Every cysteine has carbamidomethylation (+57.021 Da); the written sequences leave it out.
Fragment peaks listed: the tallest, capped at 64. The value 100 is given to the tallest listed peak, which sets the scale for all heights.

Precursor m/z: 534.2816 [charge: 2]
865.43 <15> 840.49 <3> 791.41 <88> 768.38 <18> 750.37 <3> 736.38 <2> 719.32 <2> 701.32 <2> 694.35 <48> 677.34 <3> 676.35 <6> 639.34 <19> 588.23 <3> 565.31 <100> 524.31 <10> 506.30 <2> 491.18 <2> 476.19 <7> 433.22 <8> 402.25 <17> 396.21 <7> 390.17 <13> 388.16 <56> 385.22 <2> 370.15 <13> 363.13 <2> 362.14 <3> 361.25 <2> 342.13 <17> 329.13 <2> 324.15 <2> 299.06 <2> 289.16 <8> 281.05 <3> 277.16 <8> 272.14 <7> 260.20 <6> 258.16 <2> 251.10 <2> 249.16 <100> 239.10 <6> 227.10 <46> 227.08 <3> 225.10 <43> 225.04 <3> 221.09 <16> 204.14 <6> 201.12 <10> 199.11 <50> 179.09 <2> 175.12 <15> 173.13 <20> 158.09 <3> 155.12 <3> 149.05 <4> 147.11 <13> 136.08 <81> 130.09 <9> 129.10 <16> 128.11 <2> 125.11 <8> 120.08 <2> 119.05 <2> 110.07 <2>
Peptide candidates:
- YIPEYLNR 0.99
Mass error: +3.7 ppm; Backbone bonds with an ion: 6 of 7; Source protein: 5'-AMP-activated protein kinase catalytic subunit alpha-2 (PRKAA2, P54646); Observed mass: 1066.549 Da
Interpreted peaks: Imm-Y = 136.08, y(1)-NH3+ = 158.09, y(1)+ = 175.12, int PE-CO = 199.11, int PE = 227.10, a(2)+ = 249.16, y(2)-NH3+ = 272.14, b(2)+ = 277.16, y(2)+ = 289.16, y(3)-NH3+ = 385.22, int PEY = 390.17, y(6)++ = 396.21, y(3)+ = 402.25, y(4)+ = 565.31, y(5)-H2O+ = 676.35, y(5)+ = 694.35, y(6)+ = 791.41

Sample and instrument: The specimen is from Homo sapiens. Fragmentation | HCD.